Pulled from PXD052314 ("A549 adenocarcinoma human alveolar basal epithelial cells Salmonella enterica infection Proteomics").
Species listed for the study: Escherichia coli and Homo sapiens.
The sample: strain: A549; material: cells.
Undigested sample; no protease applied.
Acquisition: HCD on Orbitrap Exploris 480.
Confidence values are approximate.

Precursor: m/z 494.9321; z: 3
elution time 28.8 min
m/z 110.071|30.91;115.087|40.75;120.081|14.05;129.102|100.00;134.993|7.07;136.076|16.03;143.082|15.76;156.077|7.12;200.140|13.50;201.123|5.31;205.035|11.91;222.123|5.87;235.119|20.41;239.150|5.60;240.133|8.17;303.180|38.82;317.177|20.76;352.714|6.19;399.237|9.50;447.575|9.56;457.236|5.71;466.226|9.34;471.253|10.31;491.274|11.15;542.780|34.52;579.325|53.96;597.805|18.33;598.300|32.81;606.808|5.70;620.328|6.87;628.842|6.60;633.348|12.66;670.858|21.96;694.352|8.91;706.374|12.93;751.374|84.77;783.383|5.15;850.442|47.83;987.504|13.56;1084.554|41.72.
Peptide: AAKQPHVGDYRQL
Confidence: 99%
Molecular formula: C65H103N21O19
Calculated mass: 1481.7739 Da
Error: +0.4 ppm
Share of listed intensity explained: 72%
Protein's organism: Homo sapiens
Precursor neutral mass: 1481.774 Da
Stretches of unproven order: Y10-L13
Ion assignments:
- y6, 751.37
- y4, 579.33
- y7, 850.44
- y9, 1084.55
- a2, 115.09
- y9^2, 542.78
- y10-NH3^2, 598.30
- imm. H, 110.07
- y11^2, 670.86
- b6^2, 317.18
- int(PH), 235.12
- y10-H2O^2, 597.81
- imm. Y, 136.08
- b2, 143.08
- y8, 987.50
- int(AK), 200.14
- y12^2, 706.37
- b6, 633.35
- int(KQPH), 491.27
- y12^3, 471.25
- y11^3, 447.58
- b4, 399.24
- y5, 694.35
- b5-NH3^2, 240.13
- y10^2, 606.81